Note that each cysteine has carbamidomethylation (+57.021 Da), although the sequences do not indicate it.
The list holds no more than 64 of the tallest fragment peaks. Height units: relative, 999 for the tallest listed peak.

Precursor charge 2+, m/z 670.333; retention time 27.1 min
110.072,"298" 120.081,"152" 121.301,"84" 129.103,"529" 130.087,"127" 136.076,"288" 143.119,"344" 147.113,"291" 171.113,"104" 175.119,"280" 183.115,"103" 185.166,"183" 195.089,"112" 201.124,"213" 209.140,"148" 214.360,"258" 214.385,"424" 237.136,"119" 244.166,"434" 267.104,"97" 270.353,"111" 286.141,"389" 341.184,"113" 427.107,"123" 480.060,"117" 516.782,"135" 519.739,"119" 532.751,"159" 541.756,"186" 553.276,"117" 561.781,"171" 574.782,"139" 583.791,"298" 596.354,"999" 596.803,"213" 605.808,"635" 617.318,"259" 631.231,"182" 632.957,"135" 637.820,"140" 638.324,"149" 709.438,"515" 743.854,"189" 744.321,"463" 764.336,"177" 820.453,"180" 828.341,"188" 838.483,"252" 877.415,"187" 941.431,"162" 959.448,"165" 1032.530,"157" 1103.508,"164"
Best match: FCGHELPPNLR
Confidence: 99%
Alternatives: none
PTMs: only the fixed ones; Formula: C59H90N18O16S; Theoretical neutral mass: 1338.6503 Da; Share of listed intensity explained: 28%; Bond coverage: 6 of 10; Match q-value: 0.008; Protein match: Cubilin (cubn, A0A8M9PME6); Taxon: Danio rerio; Precursor neutral mass: 1338.651 Da; Residues the ladder does not order: G3-H4, P7-L10
Peak labels:
596.354 → y5
709.438 → y6
744.321 → b6
110.072 → imm H
175.119 → y1
838.483 → y7
596.803 → y10 2+
631.231 → b5
120.081 → imm F
516.782 → y9 2+

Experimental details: The sample analysed here came from Danio rerio. Label-free proteomics of the zebrafish gastrointestinal tract to identify proteins underlying sexual dimorphism in digestion, absorption and drug metabolism. Experimental condition: material: gastrointestinal tract. Proteins were digested with trypsin. Tandem mass spectra were obtained on Q Exactive HF by means of HCD fragmentation.